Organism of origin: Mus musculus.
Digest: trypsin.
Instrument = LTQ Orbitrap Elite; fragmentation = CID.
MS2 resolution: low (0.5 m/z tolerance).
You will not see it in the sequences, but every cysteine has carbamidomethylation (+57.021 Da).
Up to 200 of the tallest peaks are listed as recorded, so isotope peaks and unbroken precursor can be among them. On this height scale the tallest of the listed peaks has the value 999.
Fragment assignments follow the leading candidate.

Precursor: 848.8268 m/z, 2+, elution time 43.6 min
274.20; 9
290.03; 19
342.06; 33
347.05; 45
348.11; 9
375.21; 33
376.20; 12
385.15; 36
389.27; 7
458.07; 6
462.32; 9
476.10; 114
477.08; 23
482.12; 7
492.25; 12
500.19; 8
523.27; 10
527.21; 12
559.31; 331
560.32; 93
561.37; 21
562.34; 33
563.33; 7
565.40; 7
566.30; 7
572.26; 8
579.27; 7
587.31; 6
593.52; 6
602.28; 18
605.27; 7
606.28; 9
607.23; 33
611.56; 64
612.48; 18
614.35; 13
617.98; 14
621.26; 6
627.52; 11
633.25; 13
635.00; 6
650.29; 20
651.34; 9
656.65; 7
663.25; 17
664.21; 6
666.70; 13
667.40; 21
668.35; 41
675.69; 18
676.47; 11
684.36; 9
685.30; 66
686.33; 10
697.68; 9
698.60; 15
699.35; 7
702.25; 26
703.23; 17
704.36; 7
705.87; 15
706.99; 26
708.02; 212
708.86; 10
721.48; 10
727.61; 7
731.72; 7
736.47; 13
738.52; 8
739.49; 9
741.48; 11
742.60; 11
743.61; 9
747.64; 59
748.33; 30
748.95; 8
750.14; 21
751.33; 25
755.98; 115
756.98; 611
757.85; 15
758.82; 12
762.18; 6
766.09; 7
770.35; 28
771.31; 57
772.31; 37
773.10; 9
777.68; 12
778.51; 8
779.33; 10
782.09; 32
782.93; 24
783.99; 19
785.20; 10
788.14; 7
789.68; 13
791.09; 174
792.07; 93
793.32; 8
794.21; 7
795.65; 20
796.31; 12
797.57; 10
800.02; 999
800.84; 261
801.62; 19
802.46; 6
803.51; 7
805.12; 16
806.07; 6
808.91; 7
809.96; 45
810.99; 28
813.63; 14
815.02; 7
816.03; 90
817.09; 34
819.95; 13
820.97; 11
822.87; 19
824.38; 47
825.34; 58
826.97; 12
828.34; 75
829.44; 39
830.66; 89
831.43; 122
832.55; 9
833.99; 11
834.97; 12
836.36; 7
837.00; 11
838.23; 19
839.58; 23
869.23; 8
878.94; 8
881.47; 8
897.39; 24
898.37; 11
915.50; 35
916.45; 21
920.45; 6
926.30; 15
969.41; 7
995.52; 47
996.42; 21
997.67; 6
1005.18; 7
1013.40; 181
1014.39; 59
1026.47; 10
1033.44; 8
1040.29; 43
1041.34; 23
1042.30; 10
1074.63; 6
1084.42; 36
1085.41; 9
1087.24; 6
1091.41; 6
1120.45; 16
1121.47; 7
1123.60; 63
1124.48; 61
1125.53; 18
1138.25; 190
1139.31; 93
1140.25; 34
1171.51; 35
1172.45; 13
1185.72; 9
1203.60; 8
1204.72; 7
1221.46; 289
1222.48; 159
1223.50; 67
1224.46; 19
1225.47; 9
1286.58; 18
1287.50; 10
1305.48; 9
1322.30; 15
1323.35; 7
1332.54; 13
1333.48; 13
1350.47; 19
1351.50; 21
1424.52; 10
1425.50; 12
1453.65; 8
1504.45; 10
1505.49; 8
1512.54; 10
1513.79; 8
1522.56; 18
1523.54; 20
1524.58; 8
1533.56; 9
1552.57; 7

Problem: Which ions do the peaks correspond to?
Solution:
  375.21 y3 +TVR
  559.31 y5 +PS
  995.52 y9
  1221.46 y11 +PE
  755.98 y13^2 +CE
  791.09 y14^2 +A
  347.05 b3 +DAC
  476.10 b4 +E
  702.25 b6 +PE
  1138.25 b10
  897.39 y9-H3PO4
  1123.60 y11-H3PO4
  562.34 y11-H3PO4^2
  1040.29 b10-H3PO4
  800.02 precursor-H3PO4^2
  376.20 y3 isotope
  477.08 b4 isotope
  560.32 y5 isotope
  898.37 y9-H3PO4 isotope
  996.42 y9 isotope
  1041.34 b10-H3PO4 isotope
  1139.31 b10 isotope
  1222.48 y11 isotope

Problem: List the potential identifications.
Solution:
1. DACEPES[Phospho]GPDPSTVR: very strong